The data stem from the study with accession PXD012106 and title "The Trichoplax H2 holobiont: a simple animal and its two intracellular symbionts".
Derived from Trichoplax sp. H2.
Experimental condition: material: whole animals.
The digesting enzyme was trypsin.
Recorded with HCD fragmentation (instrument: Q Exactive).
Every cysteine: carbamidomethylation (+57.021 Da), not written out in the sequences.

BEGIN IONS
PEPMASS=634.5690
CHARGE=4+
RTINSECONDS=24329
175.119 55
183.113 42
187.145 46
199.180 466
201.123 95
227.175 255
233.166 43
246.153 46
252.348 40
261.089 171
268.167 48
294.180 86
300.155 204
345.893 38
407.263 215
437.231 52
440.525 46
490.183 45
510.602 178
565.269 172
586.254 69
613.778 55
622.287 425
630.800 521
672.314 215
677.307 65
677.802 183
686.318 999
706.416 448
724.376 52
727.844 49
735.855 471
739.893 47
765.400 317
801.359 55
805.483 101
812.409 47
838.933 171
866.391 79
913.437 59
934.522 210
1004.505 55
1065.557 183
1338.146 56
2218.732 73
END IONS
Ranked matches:
1. SITERHEFENQVMEVGEILFK, probability 99%
Monoisotopic mass: 2534.2475 Da
Precursor error: -0.2 ppm
Share of listed intensity explained: 67%
Cleavages seen: 11 of 20
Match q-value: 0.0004
Protein match: thiopurine S-methyltransferase (TRIADDRAFT_60802, B3S8Z9)
Protein positions: 216-236
Observed mass: 2534.247 Da
Order not shown by the fragments: S1-I2, T3-H6, E7-E9, G16-I18, F20-K21
Assignments: 294.180 (y2), 407.263 (y3), 706.416 (y6), 805.483 (y7), 934.522 (y8), 1065.557 (y9), 201.123 (b2), 724.376 (b6), 565.269 (b9^2), 622.287 (b10^2), 686.318 (b11^2), 735.855 (b12^2), 801.359 (b13^2), 183.113 (b2-H2O), 613.778 (b10-NH3^2), 677.307 (b11-H2O^2), 677.802 (b11-NH3^2), 199.180 (internal IL-CO), 227.175 (internal IL), 261.089 (internal ME), 300.155 (internal GEI)